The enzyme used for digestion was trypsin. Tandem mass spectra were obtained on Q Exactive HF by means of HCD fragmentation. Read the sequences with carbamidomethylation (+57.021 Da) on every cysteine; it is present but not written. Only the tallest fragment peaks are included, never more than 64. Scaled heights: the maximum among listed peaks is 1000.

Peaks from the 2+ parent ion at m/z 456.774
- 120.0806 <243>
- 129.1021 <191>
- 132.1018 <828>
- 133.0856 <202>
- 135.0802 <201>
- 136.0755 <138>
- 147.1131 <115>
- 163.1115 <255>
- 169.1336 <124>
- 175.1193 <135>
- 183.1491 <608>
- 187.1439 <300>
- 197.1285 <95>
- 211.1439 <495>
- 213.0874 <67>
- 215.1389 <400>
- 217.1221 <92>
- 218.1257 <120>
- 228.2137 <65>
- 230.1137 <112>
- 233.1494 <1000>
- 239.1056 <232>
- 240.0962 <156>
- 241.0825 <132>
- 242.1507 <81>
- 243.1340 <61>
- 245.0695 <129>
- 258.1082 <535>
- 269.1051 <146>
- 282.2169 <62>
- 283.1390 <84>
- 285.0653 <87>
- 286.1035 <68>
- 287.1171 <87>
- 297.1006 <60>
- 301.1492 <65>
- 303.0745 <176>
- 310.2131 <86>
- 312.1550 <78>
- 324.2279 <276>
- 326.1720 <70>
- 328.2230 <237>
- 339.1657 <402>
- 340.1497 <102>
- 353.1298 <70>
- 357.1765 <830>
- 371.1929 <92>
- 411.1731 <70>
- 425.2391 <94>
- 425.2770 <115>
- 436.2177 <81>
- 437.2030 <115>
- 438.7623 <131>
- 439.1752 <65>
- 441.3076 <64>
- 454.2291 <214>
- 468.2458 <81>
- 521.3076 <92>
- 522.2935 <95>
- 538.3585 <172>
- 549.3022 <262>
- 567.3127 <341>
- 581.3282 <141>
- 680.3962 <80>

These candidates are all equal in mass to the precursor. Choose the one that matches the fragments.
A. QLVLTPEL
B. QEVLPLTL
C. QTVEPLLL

B: QEVLPLTL.

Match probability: 0.90
Runners-up: QEVPLLTL: 0.10
Peak labels (top candidate): 233.1494 (y2); 357.1765 (b3); 132.1018 (y1); 183.1491 (LP-CO internal); 258.1082 (b2); 211.1439 (LP internal); 339.1657 (b3-H2O); 215.1389 (y2-H2O); 567.3127 (b5); 324.2279 (LPL internal); 549.3022 (b5-H2O); 328.2230 (y3-H2O); 538.3585 (y5-H2O); 240.0962 (b2-H2O); 241.0825 (b2-NH3); 425.2770 (y4-H2O); 230.1137 (a2); 340.1497 (b3-NH3); 310.2131 (VLP internal); 680.3962 (b6)